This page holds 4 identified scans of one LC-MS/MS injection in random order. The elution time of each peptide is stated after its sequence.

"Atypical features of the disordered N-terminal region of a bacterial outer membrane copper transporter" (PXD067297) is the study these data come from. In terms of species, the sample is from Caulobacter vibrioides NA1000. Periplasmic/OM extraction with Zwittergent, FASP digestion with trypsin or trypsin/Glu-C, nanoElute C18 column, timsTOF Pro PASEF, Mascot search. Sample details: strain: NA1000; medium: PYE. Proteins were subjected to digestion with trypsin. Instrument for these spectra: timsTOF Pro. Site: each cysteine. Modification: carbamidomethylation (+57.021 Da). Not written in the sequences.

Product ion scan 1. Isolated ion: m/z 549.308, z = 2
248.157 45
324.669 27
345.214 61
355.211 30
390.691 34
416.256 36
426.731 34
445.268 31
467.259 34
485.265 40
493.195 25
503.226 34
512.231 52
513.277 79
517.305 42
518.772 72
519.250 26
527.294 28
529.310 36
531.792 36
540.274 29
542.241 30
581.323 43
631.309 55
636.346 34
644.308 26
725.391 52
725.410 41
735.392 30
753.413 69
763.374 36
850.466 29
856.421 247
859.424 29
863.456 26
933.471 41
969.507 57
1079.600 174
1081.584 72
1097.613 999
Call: KLMAHTAPTK [0.99]
Identified fragments:
p 1097.613
y8 856.421
b7 753.413
y3 345.214
y9 969.507
y7 725.391
y2 248.157
b5 581.323
y5 517.305
a7 725.410
y9++ 485.265
y4 416.256
b9-H2O++ 467.259
y6-H2O 636.346
b3-H2O 355.211
b7-H2O 735.392
b8 850.466
RT: 9.2 min

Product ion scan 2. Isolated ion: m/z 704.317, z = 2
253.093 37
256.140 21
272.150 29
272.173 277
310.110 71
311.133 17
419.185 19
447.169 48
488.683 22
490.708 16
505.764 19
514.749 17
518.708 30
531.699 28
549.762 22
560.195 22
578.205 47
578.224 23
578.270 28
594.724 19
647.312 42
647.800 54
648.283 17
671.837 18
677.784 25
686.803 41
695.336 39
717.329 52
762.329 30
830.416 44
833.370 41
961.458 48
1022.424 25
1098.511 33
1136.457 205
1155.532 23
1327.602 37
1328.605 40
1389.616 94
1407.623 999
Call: DHGHMLAAGMDPR [0.99]
Identified fragments:
p 1407.623
y2 272.173
b11 1136.457
b3 310.110
y7 717.329
b4 447.169
y9 961.458
b5 578.205
y8 830.416
b8 833.370
b2 253.093
y10 1098.511
b7 762.329
y11++ 578.270
y11 1155.532
b5-H2O 560.195
y10++ 549.762
RT: 19.5 min

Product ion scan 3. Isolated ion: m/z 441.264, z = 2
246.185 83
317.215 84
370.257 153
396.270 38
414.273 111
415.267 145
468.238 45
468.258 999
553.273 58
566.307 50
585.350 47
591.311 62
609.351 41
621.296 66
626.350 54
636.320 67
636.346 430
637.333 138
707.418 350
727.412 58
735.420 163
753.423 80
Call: RVPDPAVK [0.99]
Identified fragments:
b4 468.258
b6 636.346
y7-H2O 707.418
b7 735.420
y4 414.273
y3 317.215
y2 246.185
y6 626.350
RT: 12.5 min

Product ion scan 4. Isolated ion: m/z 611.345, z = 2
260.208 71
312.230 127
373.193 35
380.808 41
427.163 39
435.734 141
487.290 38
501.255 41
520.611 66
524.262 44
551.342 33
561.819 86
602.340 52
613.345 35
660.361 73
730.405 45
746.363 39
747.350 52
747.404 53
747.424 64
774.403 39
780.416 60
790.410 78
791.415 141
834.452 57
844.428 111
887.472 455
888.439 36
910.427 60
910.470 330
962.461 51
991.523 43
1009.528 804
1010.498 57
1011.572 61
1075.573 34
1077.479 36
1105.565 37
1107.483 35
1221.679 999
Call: VIVYSRDELK [0.99]
Identified fragments:
y8 1009.528
y7 910.470
b3 312.230
y9++ 561.819
y5 660.361
y6 747.404
p-H2O++ 602.340
y8-H2O 991.523
b9 1075.573
RT: 21.3 min